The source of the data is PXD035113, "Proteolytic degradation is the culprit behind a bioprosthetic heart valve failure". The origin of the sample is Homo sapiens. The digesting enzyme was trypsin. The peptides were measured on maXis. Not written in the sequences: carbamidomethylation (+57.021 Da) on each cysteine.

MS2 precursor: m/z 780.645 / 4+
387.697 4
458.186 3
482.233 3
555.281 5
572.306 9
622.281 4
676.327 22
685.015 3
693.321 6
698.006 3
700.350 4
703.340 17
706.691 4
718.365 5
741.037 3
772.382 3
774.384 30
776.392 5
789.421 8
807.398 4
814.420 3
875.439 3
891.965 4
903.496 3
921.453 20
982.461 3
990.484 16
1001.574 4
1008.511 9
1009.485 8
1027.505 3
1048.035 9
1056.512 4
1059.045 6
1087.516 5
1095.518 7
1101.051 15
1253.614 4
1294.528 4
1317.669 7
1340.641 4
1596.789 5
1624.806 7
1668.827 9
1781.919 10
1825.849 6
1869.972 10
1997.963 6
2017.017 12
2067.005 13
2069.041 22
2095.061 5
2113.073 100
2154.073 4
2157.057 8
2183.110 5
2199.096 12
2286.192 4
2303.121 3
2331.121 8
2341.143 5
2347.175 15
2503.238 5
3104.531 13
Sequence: no reliable match